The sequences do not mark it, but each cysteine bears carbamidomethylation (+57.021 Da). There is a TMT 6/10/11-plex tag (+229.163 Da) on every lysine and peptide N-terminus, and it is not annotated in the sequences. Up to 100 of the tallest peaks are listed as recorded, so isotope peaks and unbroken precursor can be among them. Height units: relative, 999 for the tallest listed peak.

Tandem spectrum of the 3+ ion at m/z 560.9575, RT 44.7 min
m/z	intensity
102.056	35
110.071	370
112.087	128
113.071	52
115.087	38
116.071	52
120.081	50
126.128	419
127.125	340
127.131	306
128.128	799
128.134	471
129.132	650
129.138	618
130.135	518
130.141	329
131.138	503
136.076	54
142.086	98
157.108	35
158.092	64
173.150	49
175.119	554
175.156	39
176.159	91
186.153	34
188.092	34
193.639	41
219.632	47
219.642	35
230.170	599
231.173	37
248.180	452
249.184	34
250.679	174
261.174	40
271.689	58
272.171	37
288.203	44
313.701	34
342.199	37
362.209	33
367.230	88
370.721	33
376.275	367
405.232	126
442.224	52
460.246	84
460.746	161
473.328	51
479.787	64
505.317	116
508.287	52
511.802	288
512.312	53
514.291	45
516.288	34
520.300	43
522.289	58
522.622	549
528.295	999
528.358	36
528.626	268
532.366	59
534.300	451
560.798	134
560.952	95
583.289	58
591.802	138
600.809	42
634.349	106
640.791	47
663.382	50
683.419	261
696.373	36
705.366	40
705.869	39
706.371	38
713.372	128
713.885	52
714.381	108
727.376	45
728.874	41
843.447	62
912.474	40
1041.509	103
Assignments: 175.119 y1 +R; 288.203 y2 +L; 683.419 y6; 843.447 y7 +C; 193.639 b1^2 +R; 271.689 b2^2 +R; 640.791 b8^2; 157.108 y1-18; 158.092 y1-17; 912.474 y8-98; 1041.509 y9-98; 370.721 b4-98^2; 591.802 b8-98^2; 528.295 parent-98^3; 102.056 imm. E; 112.087 imm. R-17; 230.170 intact tag; 126.128 reporter; 127.125 reporter; 127.131 reporter; 128.128 reporter; 128.134 reporter; 129.132 reporter; 129.138 reporter; 130.135 reporter; 130.141 reporter; 131.138 reporter; 231.173 intact tag 13C; 528.626 parent-98^3 13C
Shortlist:
#1 RRES(ph)CPANILR (confidence 99%)
Mods: phosphorylation on S4; Chemical formula: C63[13C]4H119N23[15N]O22PS; Monoisotopic mass: 1679.8494 Da; Intensity explained: 60%; From protein: Formin-1 (Fmn1, Q05860); Location: 231-241; Taxon: Mus musculus

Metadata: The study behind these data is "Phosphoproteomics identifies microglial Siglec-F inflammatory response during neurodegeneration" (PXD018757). Origin (species): Mus musculus. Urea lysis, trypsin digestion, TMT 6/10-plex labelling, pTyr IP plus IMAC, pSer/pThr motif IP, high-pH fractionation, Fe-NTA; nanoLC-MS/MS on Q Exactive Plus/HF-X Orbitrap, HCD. Sample details: method: TMT labelled, phosphopeptide enrichment, LC-MS/MS. The protein sample was treated with trypsin for digestion. Spectra were acquired by HCD fragmentation.